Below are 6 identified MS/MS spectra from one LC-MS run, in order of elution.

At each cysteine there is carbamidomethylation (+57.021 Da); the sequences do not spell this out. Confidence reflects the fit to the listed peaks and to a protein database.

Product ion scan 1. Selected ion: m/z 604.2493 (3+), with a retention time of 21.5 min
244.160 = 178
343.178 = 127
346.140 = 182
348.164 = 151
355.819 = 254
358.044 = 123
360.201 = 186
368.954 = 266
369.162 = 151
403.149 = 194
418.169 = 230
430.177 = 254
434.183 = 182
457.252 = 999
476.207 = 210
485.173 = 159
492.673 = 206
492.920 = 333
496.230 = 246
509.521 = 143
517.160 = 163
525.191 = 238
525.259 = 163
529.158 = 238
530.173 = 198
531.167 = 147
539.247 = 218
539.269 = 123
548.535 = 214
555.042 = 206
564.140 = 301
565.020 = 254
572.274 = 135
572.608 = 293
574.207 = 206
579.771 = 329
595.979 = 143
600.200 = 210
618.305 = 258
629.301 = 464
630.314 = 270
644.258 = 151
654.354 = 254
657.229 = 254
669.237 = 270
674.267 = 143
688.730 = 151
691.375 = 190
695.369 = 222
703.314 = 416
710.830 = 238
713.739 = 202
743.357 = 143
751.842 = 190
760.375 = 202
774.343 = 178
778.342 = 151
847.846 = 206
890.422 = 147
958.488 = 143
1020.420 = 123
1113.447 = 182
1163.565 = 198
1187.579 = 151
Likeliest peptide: CACHAGFTNYGDPQGR
ID confidence: 0.90
Peak annotations:
- 343.178: y3-NH3
- 360.201: y3
- 457.252: y4
- 529.158: b4
- 572.274: y5
- 600.200: b5
- 629.301: y6
- 657.229: b6
- 669.237: b12-NH3++
- 774.343: y7-H2O

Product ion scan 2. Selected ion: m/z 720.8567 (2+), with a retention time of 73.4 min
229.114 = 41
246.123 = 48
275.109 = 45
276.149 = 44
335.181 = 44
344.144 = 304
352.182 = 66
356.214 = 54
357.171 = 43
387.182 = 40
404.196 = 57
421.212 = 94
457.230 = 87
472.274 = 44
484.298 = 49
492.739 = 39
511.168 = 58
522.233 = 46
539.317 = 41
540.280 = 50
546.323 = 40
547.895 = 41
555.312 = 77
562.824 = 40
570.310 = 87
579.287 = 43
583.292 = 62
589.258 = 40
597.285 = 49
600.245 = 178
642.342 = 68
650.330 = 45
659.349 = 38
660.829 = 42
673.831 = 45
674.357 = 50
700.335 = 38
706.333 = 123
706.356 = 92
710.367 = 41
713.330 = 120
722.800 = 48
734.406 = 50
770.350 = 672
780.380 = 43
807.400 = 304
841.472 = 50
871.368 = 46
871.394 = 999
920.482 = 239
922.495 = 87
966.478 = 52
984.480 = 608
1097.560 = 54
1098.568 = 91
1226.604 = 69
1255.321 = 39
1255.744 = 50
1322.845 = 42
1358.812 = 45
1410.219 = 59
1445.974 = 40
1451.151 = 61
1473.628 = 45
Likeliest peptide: DVEILTGLDM[Oxidation]YR
ID confidence: 0.99
Peak annotations:
- 344.144: b3
- 356.214: internal EIL
- 457.230: b4
- 492.739: y8++
- 540.280: y9-H2O++
- 570.310: b5
- 600.245: y4
- 710.367: b7-H2O
- 713.330: y5
- 770.350: y6
- 807.400: y7-CH4SO
- 841.472: b8
- 871.394: y7
- 920.482: y8-CH4SO
- 966.478: y8-H2O
- 984.480: y8
- 1097.560: y9
- 1226.604: y10

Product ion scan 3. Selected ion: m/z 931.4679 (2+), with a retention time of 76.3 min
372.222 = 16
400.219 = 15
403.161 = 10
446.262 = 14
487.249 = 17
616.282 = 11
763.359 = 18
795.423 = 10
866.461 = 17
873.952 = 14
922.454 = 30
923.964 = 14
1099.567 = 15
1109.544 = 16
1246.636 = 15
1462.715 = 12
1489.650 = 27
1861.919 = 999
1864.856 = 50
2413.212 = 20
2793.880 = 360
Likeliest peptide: DKGVSEFYDYDVALLK
ID confidence: 0.90
Peak annotations:
- 372.222: a4
- 400.219: b4
- 487.249: b5
- 763.359: b7
- 873.952: y15++
- 922.454: parent-H2O++
- 1099.567: y9
- 1246.636: y10
- 1462.715: y12
- 1489.650: b13
- 1861.919: parent

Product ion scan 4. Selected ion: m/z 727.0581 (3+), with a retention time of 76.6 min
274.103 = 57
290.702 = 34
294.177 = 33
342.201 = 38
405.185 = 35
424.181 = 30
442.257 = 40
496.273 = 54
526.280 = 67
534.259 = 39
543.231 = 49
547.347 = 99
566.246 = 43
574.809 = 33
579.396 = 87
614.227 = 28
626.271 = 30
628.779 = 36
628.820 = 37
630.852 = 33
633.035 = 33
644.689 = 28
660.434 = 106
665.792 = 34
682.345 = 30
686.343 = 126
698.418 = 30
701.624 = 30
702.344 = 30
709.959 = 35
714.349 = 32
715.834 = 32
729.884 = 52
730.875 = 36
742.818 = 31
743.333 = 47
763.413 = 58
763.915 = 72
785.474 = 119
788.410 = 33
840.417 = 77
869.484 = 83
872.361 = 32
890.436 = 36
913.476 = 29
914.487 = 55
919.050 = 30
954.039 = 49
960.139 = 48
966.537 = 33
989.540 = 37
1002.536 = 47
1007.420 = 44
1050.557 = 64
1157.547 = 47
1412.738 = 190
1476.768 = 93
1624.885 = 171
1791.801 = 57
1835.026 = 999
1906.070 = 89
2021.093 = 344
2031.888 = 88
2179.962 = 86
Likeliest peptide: SADAPLVIRPDSGDPLDTVLK
ID confidence: 0.90
Peak annotations:
- 274.103: b3
- 424.181: b5-H2O
- 579.396: internal PLVIR
- 628.820: y12++
- 763.413: y14++
- 763.915: y14++ 13C
- 785.474: y7
- 869.484: y16++
- 1002.536: y19-NH3++
- 1412.738: y13
- 1624.885: y15
- 1835.026: y17
- 1906.070: y18
- 2021.093: y19

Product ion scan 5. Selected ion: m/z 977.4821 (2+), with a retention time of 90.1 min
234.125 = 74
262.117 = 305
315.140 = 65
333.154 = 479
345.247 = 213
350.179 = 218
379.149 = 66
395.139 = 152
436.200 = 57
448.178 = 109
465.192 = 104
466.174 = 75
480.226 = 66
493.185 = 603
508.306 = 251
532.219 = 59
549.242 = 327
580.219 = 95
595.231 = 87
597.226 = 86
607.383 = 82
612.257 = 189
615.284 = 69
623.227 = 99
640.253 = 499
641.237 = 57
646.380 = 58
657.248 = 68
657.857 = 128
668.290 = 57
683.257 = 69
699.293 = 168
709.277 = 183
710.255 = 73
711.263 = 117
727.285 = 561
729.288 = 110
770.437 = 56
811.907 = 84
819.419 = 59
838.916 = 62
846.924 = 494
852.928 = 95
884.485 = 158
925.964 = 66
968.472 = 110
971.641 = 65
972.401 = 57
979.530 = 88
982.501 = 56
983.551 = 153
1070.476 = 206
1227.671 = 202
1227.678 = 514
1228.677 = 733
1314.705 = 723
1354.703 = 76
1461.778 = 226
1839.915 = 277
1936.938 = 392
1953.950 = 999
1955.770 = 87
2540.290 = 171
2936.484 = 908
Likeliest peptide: NFACFSPFVNYVYVVK
ID confidence: 0.99
Peak annotations:
- 234.125: a2
- 262.117: b2
- 315.140: b3-H2O
- 333.154: b3
- 345.247: y3
- 395.139: internal CFS
- 465.192: a4
- 466.174: internal ACFS
- 493.185: b4
- 508.306: y4
- 607.383: y5
- 612.257: a5
- 623.227: b5-NH3
- 640.253: b5
- 657.857: y11++
- 699.293: a6
- 709.277: b6-H2O
- 710.255: b6-NH3
- 727.285: b6
- 770.437: y6
- 846.924: y14++
- 884.485: y7
- 968.472: parent-H2O++
- 983.551: y8
- 1070.476: b9
- 1227.678: y10
- 1228.677: y10 13C
- 1314.705: y11
- 1461.778: y12
- 1839.915: y15
- 1953.950: parent

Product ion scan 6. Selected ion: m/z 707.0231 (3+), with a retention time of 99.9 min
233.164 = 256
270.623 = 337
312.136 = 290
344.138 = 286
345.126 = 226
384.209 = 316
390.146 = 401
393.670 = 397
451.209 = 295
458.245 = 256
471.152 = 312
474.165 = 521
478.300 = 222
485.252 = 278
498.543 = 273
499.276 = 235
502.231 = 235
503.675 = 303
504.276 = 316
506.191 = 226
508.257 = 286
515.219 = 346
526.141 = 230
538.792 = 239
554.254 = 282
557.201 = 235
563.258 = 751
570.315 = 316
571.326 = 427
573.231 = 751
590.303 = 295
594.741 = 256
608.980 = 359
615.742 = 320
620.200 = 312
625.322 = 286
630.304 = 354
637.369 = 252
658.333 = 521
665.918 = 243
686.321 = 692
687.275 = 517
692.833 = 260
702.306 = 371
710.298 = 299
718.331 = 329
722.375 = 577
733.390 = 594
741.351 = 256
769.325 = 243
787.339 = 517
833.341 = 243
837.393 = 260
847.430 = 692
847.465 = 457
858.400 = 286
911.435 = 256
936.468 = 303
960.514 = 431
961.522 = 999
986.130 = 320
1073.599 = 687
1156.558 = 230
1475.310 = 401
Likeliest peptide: NVDPNM[Oxidation]VLM[Oxidation]LLNYLYFK
ID confidence: 0.90
Peak annotations:
- 687.275: b6
- 733.390: y5
- 847.430: y6
- 960.514: y7
- 1073.599: y8

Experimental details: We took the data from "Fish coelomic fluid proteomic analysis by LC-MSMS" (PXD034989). The proteins were cleaved with trypsin. Spectra from timsTOF Pro.